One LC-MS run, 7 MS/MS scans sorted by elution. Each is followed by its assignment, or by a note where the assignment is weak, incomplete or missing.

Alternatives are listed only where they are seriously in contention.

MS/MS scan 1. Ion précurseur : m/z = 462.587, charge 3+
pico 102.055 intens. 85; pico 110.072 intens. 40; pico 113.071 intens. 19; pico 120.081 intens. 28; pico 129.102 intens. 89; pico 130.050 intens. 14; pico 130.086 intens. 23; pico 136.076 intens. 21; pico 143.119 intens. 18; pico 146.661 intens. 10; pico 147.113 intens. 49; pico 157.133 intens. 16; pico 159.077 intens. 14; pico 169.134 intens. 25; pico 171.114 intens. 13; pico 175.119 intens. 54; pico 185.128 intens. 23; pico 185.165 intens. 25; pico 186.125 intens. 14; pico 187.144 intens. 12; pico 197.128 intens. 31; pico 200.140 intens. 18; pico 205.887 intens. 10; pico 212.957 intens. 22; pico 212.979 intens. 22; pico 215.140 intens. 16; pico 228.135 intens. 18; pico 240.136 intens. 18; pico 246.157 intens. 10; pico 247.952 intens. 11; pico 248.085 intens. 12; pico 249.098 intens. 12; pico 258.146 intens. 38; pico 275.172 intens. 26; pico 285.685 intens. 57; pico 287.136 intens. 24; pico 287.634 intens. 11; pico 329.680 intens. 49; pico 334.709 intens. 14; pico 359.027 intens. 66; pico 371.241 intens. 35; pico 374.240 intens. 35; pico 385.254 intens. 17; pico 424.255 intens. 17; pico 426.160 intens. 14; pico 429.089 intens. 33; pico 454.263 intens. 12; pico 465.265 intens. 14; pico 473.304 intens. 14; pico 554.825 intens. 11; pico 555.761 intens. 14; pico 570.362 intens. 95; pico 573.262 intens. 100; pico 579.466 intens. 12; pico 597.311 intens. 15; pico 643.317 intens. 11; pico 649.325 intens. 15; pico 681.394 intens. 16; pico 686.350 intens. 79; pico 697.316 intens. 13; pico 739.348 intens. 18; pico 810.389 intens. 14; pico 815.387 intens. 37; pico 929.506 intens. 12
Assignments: 147.11 y1 +K; 275.17 y2 +Q; 374.24 y3 +V; 473.30 y4 +V; 570.36 y5 +P; 285.69 y5^2+; 573.26 b5; 287.14 b5^2+; 686.35 b6 +L; 815.39 b7 +E; 129.10 y1-18; 130.09 y1-17; 258.15 y2-17; 681.39 y6-18; 424.26 PVVQ internal; 102.06 Imm-E
Possible peptides:
1. TAREDLEPVVQK picked at isotope +1 (confident, 99%)
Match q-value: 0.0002
Protein: Rab proteins geranylgeranyltransferase component A (CHM, F1MS24)
Precursor neutral mass: 1384.739 Da (M+1 peak)

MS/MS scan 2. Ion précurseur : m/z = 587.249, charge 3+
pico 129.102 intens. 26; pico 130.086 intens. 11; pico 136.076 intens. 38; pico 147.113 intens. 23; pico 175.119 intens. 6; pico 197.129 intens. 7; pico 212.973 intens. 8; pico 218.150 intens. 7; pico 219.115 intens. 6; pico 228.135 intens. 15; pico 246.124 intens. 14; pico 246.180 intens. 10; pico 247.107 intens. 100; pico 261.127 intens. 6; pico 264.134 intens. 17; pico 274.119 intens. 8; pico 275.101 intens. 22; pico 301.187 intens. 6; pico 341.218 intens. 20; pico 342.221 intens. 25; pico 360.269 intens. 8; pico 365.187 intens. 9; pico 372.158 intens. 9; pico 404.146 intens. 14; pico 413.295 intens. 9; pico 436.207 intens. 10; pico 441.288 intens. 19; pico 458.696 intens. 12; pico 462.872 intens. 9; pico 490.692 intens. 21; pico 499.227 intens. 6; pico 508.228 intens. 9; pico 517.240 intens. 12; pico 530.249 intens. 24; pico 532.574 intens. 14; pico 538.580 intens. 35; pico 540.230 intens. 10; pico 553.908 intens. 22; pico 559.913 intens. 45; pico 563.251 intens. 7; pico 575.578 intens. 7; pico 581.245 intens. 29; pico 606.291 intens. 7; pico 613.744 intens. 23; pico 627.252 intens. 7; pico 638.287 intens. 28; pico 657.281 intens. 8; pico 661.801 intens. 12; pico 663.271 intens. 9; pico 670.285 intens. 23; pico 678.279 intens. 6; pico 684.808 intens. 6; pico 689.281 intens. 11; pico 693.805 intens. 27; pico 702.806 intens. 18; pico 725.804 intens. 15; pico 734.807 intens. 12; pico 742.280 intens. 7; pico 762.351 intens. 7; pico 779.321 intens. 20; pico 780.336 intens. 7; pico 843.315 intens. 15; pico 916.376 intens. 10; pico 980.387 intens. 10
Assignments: 147.11 y1 +K; 218.15 y2 +A; 627.25 y5 +MDM(diox); 742.28 y6 +D; 843.32 y7 +T; 980.39 y8 +H; 490.69 y8^2+; 540.23 y9^2+ +V; 613.74 y10^2+ +M(ox); 670.29 y11^2+ +L; 734.81 y12^2+ +E; 129.10 y1-18; 130.09 y1-17; 638.29 y11-64^2+; 702.81 y12-64^2+; 725.80 y12-18^2+; 274.12 b2-18; 275.10 b2-17; 404.15 b3-17; 663.27 b5-18; 762.35 b6-18; 264.13 a2; 581.25 prec-18^3+; 136.08 Imm-Y
Possible peptides:
1. QYELM(ox)VHTDMDM(diox)AK (tentative, 45%)
2. QYELM(ox)VHTDM(diox)DMAK (tentative, 45%)
Protein: NADPH--cytochrome P450 reductase (POR, Q3SYT8)
Precursor neutral mass: 1758.725 Da

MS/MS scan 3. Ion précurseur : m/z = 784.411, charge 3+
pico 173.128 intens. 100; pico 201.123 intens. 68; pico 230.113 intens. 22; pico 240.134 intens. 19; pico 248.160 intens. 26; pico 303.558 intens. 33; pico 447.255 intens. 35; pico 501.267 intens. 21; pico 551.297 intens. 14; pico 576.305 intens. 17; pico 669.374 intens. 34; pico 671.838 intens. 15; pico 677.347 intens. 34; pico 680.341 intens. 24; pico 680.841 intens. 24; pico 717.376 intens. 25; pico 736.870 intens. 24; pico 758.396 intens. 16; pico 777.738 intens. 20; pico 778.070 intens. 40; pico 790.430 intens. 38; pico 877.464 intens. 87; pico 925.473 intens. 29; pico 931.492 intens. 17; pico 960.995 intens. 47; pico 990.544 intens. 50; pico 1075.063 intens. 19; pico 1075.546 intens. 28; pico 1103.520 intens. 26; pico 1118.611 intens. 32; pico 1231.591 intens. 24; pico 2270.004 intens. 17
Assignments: 248.16 y2 +TK; 447.26 y4 +AQ; 576.31 y5 +E; 677.35 y6 +T; 790.43 y7 +L; 877.46 y8 +S; 990.54 y9 +L; 1118.61 y10 +Q; 1075.06 y19^2+; 201.12 b2 +SL; 501.27 b5 +TQA; 758.40 b7 +KE; 1103.52 b10 +ESE; 680.34 b12^2+ +KQ; 551.30 y10-17^2+; 173.13 a2; 777.74 prec-18^3+; 778.07 prec-17^3+; 230.11 TQ internal; 680.84 b12^2+ iso1
Possible peptides:
1. SLTQAKEESEKQLSLTEAQTK picked at isotope +2 (fairly confident, 95%)
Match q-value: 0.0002
Protein: Ribosome binding protein 1 (RRBP1, F1MDC1)
Precursor neutral mass: 2350.211 Da (M+2 peak)

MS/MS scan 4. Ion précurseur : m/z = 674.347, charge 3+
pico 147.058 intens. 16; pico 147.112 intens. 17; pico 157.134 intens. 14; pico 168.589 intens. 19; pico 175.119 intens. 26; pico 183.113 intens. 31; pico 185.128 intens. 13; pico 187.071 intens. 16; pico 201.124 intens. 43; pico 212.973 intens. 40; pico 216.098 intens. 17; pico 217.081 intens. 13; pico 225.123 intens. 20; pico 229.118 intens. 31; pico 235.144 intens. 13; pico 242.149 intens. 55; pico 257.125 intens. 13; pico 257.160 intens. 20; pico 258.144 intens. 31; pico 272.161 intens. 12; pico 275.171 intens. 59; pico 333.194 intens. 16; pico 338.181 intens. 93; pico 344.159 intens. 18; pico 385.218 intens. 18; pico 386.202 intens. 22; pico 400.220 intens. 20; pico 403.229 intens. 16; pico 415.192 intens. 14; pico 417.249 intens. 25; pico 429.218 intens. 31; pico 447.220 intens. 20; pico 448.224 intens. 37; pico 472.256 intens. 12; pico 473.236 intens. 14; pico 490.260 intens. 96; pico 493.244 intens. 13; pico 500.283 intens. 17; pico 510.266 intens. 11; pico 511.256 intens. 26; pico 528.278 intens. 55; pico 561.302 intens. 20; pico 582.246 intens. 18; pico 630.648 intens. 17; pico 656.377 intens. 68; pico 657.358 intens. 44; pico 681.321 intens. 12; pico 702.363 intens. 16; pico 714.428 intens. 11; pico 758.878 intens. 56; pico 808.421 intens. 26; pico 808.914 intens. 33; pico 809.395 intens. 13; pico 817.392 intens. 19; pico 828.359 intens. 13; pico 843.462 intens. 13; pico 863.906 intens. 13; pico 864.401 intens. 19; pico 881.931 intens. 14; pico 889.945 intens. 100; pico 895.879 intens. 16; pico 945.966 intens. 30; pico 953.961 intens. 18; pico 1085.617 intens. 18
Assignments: 175.12 y1 +R; 714.43 y6; 843.46 y7 +E; 1085.62 y9 +NK; 758.88 y12^2+ +C(pam)EQ; 808.42 y13^2+ +V; 889.95 y14^2+ +Y; 953.96 y15^2+ +Q; 242.15 b2 +IQ; 225.12 b2-17
Possible peptides:
1. IQYVC(pam)EQNKENAQLIR picked at isotope +1 (confident, 99%)
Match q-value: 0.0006
Protein: Guanine nucleotide-binding protein subunit alpha-14 (GNA14, P38408)
Precursor neutral mass: 2020.019 Da (M+1 peak)

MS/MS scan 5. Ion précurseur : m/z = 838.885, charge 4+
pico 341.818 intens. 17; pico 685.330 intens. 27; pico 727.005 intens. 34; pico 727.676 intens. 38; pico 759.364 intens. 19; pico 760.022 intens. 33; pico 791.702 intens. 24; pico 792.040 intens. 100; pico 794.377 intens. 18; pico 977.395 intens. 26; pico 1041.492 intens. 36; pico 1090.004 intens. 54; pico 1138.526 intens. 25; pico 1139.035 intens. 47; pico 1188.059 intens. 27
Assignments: 685.33 y12^2+; 1041.49 y18^2+; 1090.00 y19^2+ +P; 727.01 y19^3+; 1138.53 y20^2+ +P; 759.36 y20^3+; 791.70 y21^3+ +P; 977.40 b10; 792.04 y21^3+ iso1; 1139.04 y20^2+ iso1
Possible peptides:
1. STLGDTEASDPPPPYSDLHPNNQESTLSHSR picked at isotope +3 (tentative, 60%)
Precursor neutral mass: 3351.511 Da (M+3 peak)

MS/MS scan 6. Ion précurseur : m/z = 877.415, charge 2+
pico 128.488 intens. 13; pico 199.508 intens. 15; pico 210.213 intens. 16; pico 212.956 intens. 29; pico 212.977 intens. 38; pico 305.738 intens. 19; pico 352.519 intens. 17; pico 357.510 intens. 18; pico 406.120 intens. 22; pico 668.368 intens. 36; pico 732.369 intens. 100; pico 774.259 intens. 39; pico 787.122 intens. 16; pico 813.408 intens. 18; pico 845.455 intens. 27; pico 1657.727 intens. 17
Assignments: 732.37 y6; 845.46 y7 +L; 406.12 b3 +M(ox)EE
Possible peptides:
1. M(ox)EENEKELAAC(pam)QLR picked at isotope +3 (tentative, 50%)
Precursor neutral mass: 1752.815 Da (M+3 peak)

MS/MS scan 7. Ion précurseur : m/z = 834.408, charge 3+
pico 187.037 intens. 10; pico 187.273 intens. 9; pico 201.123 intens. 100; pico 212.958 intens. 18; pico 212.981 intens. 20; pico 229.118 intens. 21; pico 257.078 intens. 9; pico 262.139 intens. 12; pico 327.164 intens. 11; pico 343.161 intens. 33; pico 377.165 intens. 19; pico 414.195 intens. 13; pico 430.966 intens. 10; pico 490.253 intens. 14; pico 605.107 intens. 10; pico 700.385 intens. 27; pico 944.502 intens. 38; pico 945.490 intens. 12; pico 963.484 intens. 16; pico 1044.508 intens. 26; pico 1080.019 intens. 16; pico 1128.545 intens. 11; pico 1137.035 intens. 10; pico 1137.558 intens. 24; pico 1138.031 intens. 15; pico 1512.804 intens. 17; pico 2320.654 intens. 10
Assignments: 262.14 y2 +DK; 377.17 y3 +D; 490.25 y4 +I; 700.39 y6 +PI; 944.50 y8 +PF; 1512.80 y13; 1044.51 y18^2+; 1080.02 y19^2+ +A; 1137.04 y20^2+ +N; 229.12 b2 +DI; 343.16 b3 +N; 414.20 b4 +A; 1128.55 y20-17^2+; 201.12 a2
Possible peptides:
1. DINAYN(-nh3)GEEPTEKLPFPIIDDK (doubtful, 35%)
Precursor neutral mass: 2500.202 Da

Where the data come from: This one is from Bos taurus. Sample details: strain: German Holstein; material: kidney cortex and medulla; medium: total mixed ration, 15% crude protein. Digestion was done with trypsin. Data were collected on Q Exactive HF.